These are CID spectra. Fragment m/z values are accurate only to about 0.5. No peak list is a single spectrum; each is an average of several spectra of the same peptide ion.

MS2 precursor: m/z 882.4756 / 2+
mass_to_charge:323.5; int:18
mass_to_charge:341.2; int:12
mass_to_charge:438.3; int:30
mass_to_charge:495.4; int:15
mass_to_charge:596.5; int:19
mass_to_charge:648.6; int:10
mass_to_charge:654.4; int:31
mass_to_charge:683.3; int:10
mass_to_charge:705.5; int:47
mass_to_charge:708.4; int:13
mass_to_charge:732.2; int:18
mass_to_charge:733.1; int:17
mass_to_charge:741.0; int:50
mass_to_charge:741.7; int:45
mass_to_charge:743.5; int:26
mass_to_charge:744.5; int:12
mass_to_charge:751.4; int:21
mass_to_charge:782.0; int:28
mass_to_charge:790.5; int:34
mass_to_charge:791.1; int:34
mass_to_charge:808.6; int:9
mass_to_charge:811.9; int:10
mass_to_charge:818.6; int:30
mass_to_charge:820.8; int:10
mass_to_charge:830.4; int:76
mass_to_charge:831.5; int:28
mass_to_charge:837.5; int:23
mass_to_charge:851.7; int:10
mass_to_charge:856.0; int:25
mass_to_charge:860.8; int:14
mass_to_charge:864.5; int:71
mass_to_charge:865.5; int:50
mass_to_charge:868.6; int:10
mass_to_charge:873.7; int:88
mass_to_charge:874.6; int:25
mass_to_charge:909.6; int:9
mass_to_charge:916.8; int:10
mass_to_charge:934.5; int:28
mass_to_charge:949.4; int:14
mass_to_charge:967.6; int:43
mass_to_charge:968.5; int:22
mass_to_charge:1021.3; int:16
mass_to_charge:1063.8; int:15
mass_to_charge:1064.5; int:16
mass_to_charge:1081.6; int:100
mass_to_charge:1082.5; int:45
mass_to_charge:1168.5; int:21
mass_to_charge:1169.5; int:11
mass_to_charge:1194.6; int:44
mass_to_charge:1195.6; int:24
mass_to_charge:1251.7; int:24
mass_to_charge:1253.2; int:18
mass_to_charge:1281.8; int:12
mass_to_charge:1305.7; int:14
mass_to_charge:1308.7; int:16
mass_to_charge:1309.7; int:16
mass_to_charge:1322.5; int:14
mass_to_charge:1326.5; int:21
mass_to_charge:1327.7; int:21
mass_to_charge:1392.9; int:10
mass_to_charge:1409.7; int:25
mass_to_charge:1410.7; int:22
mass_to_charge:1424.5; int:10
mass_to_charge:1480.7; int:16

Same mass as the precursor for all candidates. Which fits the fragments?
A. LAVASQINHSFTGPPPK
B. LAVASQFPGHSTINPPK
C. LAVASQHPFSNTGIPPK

Result: A, LAVASQINHSFTGPPPK.

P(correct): 0.99
Assigned peaks:
ion	m/z
y3	341.2
y4	438.3
y5	495.4
b7	683.3
y13(2+)	705.5
y14(2+)	741.0
y7	743.5
y7 iso1	744.5
y15(2+)	790.5
y8	830.4
y8 iso1	831.5
precursor-H2O(2+)	873.7
b9	934.5
y9	967.6
y9 iso1	968.5
y10-NH3	1064.5
y10	1081.6
y10 iso1	1082.5
b11	1168.5
b11 iso1	1169.5
y11	1194.6
y11 iso1	1195.6
b12-H2O	1251.7
y12-NH3	1305.7
b13-H2O	1308.7
y13	1409.7
y13 iso1	1410.7
y14	1480.7